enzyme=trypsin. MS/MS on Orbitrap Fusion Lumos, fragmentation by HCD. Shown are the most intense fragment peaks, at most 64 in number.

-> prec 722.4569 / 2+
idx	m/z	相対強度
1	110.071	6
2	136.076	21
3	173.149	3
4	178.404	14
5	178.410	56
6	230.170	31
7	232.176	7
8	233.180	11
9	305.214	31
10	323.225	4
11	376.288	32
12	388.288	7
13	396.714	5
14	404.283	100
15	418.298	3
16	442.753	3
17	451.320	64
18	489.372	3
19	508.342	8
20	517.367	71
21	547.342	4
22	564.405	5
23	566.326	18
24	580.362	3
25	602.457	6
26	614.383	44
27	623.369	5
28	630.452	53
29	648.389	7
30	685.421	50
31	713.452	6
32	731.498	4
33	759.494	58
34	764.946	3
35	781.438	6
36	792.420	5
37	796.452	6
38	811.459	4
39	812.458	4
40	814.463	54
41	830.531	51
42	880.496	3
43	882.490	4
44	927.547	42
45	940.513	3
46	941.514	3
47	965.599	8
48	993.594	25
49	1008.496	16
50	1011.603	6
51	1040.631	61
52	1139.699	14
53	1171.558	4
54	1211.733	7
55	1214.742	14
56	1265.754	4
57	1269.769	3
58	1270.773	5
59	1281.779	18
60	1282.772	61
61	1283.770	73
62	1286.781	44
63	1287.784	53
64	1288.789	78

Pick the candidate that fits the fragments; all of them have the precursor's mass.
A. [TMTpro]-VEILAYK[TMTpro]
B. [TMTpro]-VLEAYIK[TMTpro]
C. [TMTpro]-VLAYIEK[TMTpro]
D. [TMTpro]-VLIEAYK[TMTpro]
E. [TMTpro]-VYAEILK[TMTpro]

Selected: D, [TMTpro]-VLIEAYK[TMTpro]. Count the b and y ions that match: 8 for A, 8 for B, 7 for C, 12 for D and 6 for E.

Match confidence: confident, 99%
Annotated peaks: 136.076 is Y immonium, 305.214 is intact tag, 376.288 is a1, 404.283 is b1, 451.320 is y1, 489.372 is a2, 517.367 is b2, 602.457 is a3, 614.383 is y2, 630.452 is b3, 685.421 is y3, 713.452 is prec-H2O++, 731.498 is a4, 759.494 is b4, 796.452 is y4-H2O, 814.463 is y4, 830.531 is b5, 927.547 is y5, 965.599 is a6, 993.594 is b6, 1040.631 is y6